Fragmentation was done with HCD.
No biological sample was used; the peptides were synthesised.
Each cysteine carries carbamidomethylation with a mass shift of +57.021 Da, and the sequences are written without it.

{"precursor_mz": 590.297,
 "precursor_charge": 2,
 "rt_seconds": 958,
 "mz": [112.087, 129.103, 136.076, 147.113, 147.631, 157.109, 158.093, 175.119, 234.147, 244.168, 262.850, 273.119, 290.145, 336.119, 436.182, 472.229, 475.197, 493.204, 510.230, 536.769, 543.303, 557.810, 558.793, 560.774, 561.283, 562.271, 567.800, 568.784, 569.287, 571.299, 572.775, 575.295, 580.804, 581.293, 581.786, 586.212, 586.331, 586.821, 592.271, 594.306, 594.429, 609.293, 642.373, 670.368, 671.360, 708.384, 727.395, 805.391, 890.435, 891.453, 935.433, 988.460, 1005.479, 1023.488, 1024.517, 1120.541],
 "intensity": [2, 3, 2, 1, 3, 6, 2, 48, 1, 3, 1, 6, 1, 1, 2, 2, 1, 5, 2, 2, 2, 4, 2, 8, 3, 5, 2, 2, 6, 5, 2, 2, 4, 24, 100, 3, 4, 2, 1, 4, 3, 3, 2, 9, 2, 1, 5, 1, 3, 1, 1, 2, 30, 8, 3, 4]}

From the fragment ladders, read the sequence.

A neutral mass of 1178.579 Da follows from the precursor at m/z 590.297 with charge 2+.

For the y series, read from the C-terminus and start from water plus a proton (19.018):
y1 175.119: +156.101 = R
y2 290.145: +115.026 = D
y4 510.230: +220.085 = tentatively G + Y, order unknown
y5 609.293: +99.063 = V
y? 1023.488: +414.195 = a gap, left open
Intact peptide (MH+) less the final y ion: 156.10 = R

b series, N-terminal end first, starting from the mass of a proton (1.007):
b? 472.229: +471.222 = a gap, left open
b? 571.299: +99.070 = V
b? 670.368: +99.069 = V
b? 727.395: +57.027 = G
b? 1005.479: +278.084 = tentatively D + Y, or M + M(+15.99), order unknown
What remains between the final b ion and the whole peptide (MH+, less water)? 156.10 = R

Between the cleavages of b 472.229 and y 1023.488, by the precursor mass: 315.12 = tentatively E + W, order unknown
Between the cleavages of b 727.395 and y 290.145, by the precursor mass: 163.05 = Y

So far the sequence reads R<315.12>VVGYDR, with masses in place of the unread parts.

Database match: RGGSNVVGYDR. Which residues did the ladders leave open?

315.12 Da is GGSN, whose residues add up to 315.118.
Calculated mass 1178.579 Da; observed 1178.579 Da.

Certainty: 99%
Peak labels: y1 +R at 175.119, y2 +D at 290.145, y4 +GY at 510.230, y5 +V at 609.293, y10 at 1023.488, b5 at 472.229, b6 +V at 571.299, b7 +V at 670.368, b8 +G at 727.395, b9 +Y at 890.435, b10 +D at 1005.479, y1-H2O at 157.109, y1-NH3 at 158.093, y2-NH3 at 273.119, y3-NH3 at 436.182, y4-NH3 at 493.204, y5-NH3 at 592.271, y7-NH3 at 805.391, b10-NH3 at 988.460, a6 at 543.303, a7 at 642.373, parent-H2O++ at 581.293, parent-NH3++ at 581.786, int GYD at 336.119, R-NH3 immonium at 112.087, Y immonium at 136.076